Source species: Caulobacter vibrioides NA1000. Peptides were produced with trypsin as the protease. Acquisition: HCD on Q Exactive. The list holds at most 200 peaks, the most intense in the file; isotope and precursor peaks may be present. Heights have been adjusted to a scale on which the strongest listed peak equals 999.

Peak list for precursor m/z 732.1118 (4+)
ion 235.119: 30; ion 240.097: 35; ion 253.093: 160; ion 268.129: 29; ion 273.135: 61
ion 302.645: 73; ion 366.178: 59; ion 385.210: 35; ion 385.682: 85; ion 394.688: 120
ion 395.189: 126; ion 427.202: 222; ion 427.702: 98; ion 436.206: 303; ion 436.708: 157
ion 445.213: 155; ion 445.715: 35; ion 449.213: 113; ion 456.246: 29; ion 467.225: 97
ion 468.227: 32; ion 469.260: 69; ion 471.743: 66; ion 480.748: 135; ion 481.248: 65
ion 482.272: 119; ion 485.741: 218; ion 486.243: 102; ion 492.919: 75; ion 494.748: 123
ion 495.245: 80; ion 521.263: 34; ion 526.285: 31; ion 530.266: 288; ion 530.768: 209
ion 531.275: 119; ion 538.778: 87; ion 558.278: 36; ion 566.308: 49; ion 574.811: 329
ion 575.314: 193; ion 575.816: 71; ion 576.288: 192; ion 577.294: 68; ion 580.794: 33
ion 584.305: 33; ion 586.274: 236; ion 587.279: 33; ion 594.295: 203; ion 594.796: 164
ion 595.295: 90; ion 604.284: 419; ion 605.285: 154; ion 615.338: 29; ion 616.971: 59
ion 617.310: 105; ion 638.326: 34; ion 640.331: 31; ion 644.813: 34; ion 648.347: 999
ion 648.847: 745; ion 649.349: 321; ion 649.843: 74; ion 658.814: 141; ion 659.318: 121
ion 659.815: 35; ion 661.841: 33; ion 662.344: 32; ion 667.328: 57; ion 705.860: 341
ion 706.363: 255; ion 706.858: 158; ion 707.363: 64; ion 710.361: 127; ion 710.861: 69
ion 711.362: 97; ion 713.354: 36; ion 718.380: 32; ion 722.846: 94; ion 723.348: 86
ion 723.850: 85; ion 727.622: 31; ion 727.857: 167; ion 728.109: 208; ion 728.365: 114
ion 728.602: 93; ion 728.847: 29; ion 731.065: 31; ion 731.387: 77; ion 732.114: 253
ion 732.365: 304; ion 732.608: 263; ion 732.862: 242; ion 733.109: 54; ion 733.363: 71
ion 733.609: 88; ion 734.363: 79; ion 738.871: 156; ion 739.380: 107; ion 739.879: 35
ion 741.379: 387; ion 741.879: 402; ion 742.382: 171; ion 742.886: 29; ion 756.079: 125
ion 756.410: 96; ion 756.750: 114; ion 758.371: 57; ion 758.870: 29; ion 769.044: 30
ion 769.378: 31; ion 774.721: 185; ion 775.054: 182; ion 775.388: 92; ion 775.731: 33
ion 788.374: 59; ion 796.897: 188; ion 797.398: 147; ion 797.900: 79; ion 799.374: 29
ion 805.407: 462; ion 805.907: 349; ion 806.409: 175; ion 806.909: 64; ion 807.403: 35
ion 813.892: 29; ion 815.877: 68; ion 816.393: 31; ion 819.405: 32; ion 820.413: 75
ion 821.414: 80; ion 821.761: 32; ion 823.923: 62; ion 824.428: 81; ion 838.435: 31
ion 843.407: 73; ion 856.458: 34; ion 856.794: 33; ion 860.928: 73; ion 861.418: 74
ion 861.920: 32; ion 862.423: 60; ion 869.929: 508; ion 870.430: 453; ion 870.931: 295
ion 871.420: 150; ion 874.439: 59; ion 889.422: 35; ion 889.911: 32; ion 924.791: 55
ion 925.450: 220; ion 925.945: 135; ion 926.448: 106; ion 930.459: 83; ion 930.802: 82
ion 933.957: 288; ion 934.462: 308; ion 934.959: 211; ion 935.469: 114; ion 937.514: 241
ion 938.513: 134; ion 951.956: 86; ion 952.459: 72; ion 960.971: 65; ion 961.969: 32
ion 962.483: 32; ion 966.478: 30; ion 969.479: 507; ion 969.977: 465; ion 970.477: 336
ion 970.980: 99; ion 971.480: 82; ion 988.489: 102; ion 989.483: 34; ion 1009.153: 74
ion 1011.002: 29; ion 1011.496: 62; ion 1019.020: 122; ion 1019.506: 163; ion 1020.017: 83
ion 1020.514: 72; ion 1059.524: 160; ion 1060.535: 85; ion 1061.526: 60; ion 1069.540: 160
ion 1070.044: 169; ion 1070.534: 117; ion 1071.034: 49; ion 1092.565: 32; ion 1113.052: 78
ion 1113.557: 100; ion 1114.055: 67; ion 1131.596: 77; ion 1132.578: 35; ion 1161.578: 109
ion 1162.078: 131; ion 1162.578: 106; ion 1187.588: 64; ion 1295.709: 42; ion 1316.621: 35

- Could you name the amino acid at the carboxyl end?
  That is arginine (R).

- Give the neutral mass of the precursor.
  2924.418 Da = 4 × (m/z − 1.00728).

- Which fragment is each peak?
  526.285 = y10++, 574.811 = y11++, 648.347 = y12++, 705.860 = y13++, 741.379 = y14++, 805.407 = y15++, 869.929 = y16++, 933.957 = y17++, 969.479 = y18++, 1019.020 = y19++, 1069.540 = y20++, 713.354 = y20+++, 1113.052 = y21++, 1161.578 = y22++, 774.721 = y22+++, 820.413 = y23+++, 253.093 = b2, 366.178 = b3, 467.225 = b4, 604.284 = b5, 302.645 = b5++, 788.374 = b7, 394.688 = b7++, 889.422 = b8, 445.213 = b8++, 988.489 = b9, 494.748 = b9++, 1059.524 = b10, 530.266 = b10++, 1187.588 = b11, 594.295 = b11++, 1316.621 = b12, 658.814 = b12++, 722.846 = b13++, 758.371 = b14++, 815.877 = b15++, 1131.596 = y11-NH3, 566.308 = y11-NH3++, 796.897 = y15-NH3++, 860.928 = y16-H2O++, 861.418 = y16-NH3++, 925.450 = y17-NH3++, 960.971 = y18-NH3++, 449.213 = b4-H2O, 586.274 = b5-H2O, 385.682 = b7-H2O++, 436.206 = b8-H2O++, 485.741 = b9-H2O++, 521.263 = b10-H2O++, 576.288 = a5, 727.857 = prec-NH3++++, 732.114 = prec++++, 235.119 = internal-HP, 385.210 = internal-PSTV, 456.246 = internal-PSTVA, 584.305 = internal-PSTVAQ, 436.708 = b8-H2O++ M+1, 445.715 = b8++ M+1, 468.227 = b4 M+1, 486.243 = b9-H2O++ M+1, 495.245 = b9++ M+1, 530.768 = b10++ M+1, 531.275 = b10++ M+2, 575.314 = y11++ M+1, 575.816 = y11++ M+2, 577.294 = a5 M+1, 587.279 = b5-H2O M+1, 594.796 = b11++ M+1, 595.295 = b11++ M+2, 605.285 = b5 M+1, 648.847 = y12++ M+1, 649.349 = y12++ M+2, 659.318 = b12++ M+1, 659.815 = b12++ M+2, 706.363 = y13++ M+1, 706.858 = y13++ M+2, 707.363 = y13++ M+3, 723.348 = b13++ M+1, 723.850 = b13++ M+2, 728.109 = prec-NH3++++ M+1, 728.365 = prec-NH3++++ M+2, 732.365 = prec++++ M+1, 741.879 = y14++ M+1, 742.382 = y14++ M+2, 742.886 = y14++ M+3, 758.870 = b14++ M+1, 775.054 = y22+++ M+1, 775.388 = y22+++ M+2, 797.398 = y15-NH3++ M+1, 797.900 = y15-NH3++ M+2, 805.907 = y15++ M+1, 806.409 = y15++ M+2, 806.909 = y15++ M+3, 861.920 = y16-NH3++ M+1, 862.423 = y16-NH3++ M+2, 870.430 = y16++ M+1, 870.931 = y16++ M+2, 925.945 = y17-NH3++ M+1, 926.448 = y17-NH3++ M+2, 934.462 = y17++ M+1, 934.959 = y17++ M+2, 935.469 = y17++ M+3, 969.977 = y18++ M+1, 970.477 = y18++ M+2, 970.980 = y18++ M+3, 1060.535 = b10 M+1, 1070.044 = y20++ M+1, 1113.557 = y21++ M+1, 1114.055 = y21++ M+2, 1162.078 = y22++ M+1, 1162.578 = y22++ M+2

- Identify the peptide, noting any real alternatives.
  * HDLTHPSTVAQEQADFPTLGGSAAYRR (confidence 99%)

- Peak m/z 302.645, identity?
  Peak at m/z 302.645, assigned b5++: the first 5 residues (HDLTH), charge 2+.

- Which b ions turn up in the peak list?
  b2, b3, b4, b5, b7, b8, b9, b10, b11, b12, b13, b14 and b15.

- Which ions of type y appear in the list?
  y10, y11, y12, y13, y14, y15, y16, y17, y18, y19, y20, y21, y22 and y23.